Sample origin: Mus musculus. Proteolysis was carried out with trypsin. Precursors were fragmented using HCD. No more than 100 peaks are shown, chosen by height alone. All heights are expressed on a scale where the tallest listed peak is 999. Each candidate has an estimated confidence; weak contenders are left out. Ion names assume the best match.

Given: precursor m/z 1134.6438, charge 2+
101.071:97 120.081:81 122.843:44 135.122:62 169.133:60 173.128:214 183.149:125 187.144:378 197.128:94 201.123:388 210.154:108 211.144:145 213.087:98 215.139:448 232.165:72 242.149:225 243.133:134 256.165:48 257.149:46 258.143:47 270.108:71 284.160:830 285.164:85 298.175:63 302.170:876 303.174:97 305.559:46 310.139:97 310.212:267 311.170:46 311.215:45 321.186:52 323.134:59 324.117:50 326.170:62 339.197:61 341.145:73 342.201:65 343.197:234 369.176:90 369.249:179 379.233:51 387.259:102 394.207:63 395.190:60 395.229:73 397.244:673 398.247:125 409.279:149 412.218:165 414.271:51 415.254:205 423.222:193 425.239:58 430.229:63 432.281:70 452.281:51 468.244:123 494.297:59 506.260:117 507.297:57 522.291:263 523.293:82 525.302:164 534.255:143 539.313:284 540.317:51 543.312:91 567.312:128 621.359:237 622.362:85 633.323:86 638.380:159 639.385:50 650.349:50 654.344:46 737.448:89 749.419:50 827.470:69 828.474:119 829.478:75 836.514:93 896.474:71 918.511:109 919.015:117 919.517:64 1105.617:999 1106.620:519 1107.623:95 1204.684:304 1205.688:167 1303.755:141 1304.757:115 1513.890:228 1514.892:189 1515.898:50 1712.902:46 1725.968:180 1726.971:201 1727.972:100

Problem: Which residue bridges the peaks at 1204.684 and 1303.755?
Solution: The match is valine (V): gap 99.071, residue mass 99.068.

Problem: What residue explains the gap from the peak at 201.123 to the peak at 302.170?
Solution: Peak-to-peak difference 101.047; matches threonine (T), residue mass 101.048.

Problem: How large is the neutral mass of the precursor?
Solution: Computed: 2267.273 Da. Method: (m/z − 1.00728) × 2.

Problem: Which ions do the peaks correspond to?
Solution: 101.071 [imm Q], 135.122 [y1-H2O], 169.133 [VP-CO internal], 173.128 [a2], 183.149 [PI-CO internal], 187.144 [LT-CO internal], 197.128 [VP internal], 201.123 [b2], 210.154 [y2], 211.144 [PI internal], 213.087 [PD internal], 215.139 [LT internal], 242.149 [IQ internal], 243.133 [LE internal], 270.108 [PGD internal], 284.160 [b3-H2O], 285.164 [b3-H2O 13C], 302.170 [b3], 303.174 [b3 13C], 310.139 [PDP internal], 310.212 [PIV internal], 311.215 [PIV internal 13C], 321.186 [y3-H2O], 326.170 [DPI internal], 339.197 [y3], 341.145 [QPD internal], 343.197 [TIQ internal], 369.176 [VPGD internal], 387.259 [a4], 397.244 [b4-H2O], 398.247 [b4-H2O 13C], 409.279 [PIVV internal], 415.254 [b4], 423.222 [PDPI internal], 425.239 [DPIV internal], 452.281 [y4], 468.244 [PGDVV internal], 522.291 [PDPIV internal], 523.293 [PDPIV internal 13C], 525.302 [b5-H2O], 539.313 [y5], 540.317 [y5 13C], 543.312 [b5], 567.312 [PGDVVV internal], 621.359 [y6-NH3], 622.362 [y6-NH3 13C], 638.380 [y6], 639.385 [y6 13C], 737.448 [y7], 836.514 [y8], 918.511 [y18-H2O^2+], 919.015 [y18-H2O^2+ 13C], 919.517 [y18-H2O^2+ 13C2], 1105.617 [y11], 1106.620 [y11 13C], 1107.623 [y11 13C2], 1204.684 [y12], 1205.688 [y12 13C], 1303.755 [y13], 1304.757 [y13 13C], 1513.890 [y15], 1514.892 [y15 13C], 1515.898 [y15 13C2], 1725.968 [y17], 1726.971 [y17 13C], 1727.972 [y17 13C2]

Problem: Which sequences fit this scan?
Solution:
1) SLTIQPDPIVVPGDVVVSLEGK(+6)	near certain

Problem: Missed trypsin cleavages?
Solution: No, none.